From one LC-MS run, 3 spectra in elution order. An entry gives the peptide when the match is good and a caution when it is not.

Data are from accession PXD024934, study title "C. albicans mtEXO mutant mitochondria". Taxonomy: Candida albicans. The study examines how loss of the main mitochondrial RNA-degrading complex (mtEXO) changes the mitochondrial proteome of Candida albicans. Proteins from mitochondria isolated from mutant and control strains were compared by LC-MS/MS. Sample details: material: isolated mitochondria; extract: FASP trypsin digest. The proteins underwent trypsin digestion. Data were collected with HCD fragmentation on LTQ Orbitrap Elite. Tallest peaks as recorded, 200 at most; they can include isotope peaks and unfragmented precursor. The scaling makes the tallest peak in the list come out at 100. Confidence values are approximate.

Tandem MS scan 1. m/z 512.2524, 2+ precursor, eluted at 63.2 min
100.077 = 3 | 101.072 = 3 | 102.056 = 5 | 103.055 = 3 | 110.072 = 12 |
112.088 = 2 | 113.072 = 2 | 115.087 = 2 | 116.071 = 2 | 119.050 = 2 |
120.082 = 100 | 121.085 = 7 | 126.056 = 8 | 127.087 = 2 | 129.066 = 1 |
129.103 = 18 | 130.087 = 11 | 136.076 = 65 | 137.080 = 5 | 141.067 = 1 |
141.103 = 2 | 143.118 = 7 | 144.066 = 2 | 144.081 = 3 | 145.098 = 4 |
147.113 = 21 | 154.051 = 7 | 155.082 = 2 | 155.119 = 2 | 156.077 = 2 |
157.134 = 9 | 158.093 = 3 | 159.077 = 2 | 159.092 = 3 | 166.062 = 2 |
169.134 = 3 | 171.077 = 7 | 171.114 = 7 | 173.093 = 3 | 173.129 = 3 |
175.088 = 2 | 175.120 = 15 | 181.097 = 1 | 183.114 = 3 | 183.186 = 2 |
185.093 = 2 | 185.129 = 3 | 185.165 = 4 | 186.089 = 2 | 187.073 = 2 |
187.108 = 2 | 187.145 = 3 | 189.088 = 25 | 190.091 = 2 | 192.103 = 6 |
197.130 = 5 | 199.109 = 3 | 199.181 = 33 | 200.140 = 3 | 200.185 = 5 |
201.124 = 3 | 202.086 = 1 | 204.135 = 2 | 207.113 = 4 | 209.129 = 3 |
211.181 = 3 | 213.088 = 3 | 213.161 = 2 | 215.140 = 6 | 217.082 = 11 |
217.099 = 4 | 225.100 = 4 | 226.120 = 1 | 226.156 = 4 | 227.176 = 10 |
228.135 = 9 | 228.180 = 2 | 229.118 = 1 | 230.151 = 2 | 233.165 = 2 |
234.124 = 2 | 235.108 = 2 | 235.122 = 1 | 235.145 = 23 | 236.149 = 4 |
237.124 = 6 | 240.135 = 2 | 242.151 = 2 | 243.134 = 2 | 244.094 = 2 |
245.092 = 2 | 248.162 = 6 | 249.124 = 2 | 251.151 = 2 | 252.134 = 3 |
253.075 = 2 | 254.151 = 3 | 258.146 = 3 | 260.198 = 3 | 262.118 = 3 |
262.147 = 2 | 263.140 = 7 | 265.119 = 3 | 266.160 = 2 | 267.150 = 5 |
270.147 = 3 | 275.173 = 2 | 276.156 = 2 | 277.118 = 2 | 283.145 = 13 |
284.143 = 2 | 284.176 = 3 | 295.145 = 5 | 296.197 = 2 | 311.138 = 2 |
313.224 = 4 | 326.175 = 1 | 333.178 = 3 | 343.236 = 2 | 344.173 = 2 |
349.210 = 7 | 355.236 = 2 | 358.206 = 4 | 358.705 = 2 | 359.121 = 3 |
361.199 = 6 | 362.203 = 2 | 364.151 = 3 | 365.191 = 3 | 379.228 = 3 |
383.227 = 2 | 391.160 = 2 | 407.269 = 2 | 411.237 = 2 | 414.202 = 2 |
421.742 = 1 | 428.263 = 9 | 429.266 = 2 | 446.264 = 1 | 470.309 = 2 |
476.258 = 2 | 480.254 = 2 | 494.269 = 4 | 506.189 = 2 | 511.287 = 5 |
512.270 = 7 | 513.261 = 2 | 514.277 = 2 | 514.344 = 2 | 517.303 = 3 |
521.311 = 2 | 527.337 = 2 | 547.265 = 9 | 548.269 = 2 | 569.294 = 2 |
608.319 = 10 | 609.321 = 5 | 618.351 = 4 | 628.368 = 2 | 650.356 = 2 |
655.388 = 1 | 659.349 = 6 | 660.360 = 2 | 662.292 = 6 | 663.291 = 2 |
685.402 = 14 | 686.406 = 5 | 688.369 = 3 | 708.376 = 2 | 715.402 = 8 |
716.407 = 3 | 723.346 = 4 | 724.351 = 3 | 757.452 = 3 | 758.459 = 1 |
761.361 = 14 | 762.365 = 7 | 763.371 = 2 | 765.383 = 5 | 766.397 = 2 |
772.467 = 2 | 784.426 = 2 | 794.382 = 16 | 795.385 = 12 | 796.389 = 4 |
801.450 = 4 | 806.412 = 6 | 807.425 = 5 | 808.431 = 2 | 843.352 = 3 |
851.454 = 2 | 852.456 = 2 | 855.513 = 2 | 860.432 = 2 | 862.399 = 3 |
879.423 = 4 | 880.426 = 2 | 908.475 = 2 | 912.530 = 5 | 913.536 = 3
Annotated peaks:
y1 175.120
y2 361.199
y4 547.265
y5 662.292
y6 761.361
y7 860.432
b2 263.140
y1-NH3 158.093
y2-NH3 344.173
a2 235.145
imm. E 102.056
imm. R-NH3 112.088
imm. Y 136.076
imm. W 159.092
imm. Y iso1 137.080
a2 iso1 236.149
y2 iso1 362.203
y4 iso1 548.269
y5 iso1 663.291
y6 iso1 762.365
y6 iso2 763.371
Match: YVVDGEWR
Assignment confidence: 0.80
Alternative assignments: other, 0.20

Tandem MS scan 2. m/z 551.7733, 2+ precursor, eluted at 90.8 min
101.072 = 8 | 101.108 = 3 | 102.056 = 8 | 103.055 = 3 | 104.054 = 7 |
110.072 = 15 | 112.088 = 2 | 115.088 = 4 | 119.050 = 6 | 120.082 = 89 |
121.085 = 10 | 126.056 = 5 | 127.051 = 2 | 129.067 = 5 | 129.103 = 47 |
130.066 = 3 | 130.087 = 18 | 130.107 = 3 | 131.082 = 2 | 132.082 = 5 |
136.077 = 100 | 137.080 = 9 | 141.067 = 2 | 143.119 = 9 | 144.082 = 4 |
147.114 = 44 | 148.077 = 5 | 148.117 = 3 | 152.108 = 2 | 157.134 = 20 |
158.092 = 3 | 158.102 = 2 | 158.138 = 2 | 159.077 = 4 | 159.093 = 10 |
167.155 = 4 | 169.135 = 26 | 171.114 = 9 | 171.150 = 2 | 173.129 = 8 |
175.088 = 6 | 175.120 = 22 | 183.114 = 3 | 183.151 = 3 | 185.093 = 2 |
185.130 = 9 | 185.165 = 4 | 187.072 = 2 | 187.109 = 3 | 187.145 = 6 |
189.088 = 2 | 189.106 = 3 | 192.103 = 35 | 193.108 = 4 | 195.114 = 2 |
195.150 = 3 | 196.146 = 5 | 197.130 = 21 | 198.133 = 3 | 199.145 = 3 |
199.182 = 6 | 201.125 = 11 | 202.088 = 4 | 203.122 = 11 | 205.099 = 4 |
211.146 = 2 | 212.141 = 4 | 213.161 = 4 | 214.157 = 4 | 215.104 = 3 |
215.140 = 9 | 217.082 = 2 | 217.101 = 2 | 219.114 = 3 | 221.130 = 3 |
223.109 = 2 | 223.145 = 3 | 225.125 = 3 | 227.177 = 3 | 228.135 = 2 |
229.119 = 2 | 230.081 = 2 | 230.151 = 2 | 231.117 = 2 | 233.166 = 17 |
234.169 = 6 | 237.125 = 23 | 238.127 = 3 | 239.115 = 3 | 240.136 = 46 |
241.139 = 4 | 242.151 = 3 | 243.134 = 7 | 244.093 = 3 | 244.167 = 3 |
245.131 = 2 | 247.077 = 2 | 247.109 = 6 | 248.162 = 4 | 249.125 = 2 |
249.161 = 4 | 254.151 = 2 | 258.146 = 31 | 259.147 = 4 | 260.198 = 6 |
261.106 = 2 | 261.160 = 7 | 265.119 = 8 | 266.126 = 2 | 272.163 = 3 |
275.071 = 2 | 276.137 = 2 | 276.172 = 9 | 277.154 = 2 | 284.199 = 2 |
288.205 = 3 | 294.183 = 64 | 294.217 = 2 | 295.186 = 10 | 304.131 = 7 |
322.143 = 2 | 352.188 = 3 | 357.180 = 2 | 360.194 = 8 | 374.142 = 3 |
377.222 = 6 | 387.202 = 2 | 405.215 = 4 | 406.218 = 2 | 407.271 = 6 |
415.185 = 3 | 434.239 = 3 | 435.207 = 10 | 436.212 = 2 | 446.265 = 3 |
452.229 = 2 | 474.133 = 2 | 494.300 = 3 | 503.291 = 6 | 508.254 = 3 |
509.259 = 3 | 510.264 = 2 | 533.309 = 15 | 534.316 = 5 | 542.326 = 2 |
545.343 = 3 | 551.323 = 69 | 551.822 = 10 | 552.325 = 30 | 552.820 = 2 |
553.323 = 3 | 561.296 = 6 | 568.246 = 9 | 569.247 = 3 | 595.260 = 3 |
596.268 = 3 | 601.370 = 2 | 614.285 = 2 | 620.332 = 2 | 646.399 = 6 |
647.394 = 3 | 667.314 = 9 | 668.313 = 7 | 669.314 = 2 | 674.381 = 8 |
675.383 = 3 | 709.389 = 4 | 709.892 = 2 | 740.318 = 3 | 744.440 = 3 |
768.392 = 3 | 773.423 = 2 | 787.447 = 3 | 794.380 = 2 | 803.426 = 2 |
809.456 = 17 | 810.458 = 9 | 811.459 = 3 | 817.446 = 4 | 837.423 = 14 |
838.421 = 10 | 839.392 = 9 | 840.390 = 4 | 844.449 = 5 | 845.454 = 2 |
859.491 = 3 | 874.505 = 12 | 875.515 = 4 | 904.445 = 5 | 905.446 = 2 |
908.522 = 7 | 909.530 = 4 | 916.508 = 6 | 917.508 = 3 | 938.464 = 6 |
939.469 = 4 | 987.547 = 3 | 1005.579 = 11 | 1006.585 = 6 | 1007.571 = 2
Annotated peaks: nothing assigned
Match: no confident match

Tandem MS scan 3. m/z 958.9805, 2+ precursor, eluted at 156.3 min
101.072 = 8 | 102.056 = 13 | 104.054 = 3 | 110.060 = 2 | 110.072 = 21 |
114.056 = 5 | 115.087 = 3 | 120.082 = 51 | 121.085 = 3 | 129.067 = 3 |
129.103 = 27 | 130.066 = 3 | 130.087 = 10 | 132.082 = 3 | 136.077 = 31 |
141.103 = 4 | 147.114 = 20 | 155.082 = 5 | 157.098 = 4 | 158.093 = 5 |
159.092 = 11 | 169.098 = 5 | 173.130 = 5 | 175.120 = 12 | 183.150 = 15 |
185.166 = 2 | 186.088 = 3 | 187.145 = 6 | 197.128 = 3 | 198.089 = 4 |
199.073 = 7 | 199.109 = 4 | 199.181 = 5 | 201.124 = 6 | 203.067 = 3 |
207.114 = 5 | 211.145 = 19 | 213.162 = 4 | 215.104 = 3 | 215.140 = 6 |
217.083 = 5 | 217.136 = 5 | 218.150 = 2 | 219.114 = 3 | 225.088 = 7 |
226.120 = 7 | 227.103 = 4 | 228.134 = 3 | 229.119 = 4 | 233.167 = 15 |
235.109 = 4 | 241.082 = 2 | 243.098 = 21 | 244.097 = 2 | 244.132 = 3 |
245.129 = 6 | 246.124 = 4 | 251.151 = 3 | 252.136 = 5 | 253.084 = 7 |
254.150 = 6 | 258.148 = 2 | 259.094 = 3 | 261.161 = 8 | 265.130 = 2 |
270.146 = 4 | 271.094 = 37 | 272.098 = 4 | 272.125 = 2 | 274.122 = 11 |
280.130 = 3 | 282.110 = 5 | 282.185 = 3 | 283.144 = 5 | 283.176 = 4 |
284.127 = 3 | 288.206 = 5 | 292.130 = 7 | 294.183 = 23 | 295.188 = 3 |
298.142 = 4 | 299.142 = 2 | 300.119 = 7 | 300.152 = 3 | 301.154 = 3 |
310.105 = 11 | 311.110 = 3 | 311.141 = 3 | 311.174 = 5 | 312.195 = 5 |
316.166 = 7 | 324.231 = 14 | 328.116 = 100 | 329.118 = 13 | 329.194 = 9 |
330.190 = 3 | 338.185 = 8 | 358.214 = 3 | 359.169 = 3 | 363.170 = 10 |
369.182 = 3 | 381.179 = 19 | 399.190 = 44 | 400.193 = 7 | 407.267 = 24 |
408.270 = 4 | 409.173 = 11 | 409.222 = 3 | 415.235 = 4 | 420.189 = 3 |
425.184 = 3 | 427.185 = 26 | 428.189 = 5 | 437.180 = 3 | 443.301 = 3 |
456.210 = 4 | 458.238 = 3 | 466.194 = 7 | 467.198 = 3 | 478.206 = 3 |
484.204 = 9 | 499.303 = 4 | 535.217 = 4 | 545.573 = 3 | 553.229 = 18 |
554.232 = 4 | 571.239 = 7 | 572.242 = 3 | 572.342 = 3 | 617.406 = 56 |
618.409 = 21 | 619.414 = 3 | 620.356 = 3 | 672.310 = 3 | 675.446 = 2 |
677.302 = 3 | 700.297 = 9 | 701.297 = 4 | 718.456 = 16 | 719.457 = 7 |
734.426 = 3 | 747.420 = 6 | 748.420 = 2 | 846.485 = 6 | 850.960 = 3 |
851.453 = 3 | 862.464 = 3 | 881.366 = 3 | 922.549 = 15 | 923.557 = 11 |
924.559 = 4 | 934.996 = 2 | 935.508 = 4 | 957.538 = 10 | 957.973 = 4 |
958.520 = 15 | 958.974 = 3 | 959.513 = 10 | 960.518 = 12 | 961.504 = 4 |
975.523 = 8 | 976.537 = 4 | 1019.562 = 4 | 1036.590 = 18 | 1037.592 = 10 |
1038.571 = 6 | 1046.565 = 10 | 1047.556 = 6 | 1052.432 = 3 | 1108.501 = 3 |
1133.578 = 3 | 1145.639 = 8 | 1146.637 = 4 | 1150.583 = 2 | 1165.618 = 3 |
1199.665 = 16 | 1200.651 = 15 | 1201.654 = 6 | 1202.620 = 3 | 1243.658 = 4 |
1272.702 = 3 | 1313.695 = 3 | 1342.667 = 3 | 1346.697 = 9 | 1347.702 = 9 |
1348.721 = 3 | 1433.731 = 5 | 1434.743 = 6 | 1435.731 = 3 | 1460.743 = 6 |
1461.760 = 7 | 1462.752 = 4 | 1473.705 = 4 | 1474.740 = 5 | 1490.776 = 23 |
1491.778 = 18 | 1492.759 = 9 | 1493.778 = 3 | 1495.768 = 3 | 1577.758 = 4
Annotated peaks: nothing assigned
Match: unassigned